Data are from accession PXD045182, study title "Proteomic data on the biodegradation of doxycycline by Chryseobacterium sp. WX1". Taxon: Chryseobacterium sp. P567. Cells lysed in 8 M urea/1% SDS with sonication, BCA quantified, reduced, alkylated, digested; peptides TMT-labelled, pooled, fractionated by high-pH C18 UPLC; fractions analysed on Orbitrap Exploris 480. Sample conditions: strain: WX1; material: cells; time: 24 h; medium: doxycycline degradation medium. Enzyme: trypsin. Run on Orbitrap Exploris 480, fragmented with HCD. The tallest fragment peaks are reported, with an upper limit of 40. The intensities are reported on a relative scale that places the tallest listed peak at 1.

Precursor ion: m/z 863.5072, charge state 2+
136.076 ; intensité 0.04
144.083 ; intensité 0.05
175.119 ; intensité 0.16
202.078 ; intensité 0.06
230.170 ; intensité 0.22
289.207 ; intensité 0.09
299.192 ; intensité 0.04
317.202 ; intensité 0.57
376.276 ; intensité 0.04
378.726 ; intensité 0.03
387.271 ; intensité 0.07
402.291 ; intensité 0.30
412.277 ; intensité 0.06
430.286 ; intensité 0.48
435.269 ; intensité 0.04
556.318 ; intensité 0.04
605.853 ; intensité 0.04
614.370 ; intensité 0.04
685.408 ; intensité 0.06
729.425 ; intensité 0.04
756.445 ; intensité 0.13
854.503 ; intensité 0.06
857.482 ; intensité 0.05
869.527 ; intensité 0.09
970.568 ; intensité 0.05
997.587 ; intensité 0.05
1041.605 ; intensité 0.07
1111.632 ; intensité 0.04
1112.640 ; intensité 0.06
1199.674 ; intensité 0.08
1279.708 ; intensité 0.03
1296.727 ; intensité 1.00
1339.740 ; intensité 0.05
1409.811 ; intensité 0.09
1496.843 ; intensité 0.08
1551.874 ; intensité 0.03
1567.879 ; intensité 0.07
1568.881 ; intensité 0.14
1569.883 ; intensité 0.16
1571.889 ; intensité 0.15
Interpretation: [+229.1629]-SIPSAALQNVEVLR
Posterior probability: 99%
Chemical formula: C73[13C]4H133N20[15N]O23; Precursor error: +0.6 ppm; Intensity explained: 79%; Backbone bonds with an ion: 11 of 13; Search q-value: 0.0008; Observed mass: 1725.000 Da; Residues whose order the peaks leave open: V10-E11, V12-L13
Peak annotations: 175.119 y1; 387.271 y3; 729.425 y6; 857.482 y7; 970.568 y8; 1041.605 y9; 1112.640 y10; 1199.674 y11; 1296.727 y12; 1409.811 y13; 317.202 b1; 430.286 b2; 614.370 b4; 685.408 b5; 756.445 b6; 869.527 b7; 997.587 b8; 1111.632 b9; 1339.740 b11; 1279.708 y12-NH3; 412.277 b2-H2O; 289.207 a1; 402.291 a2; 854.503 prec-H2O(2+); 230.170 whole tag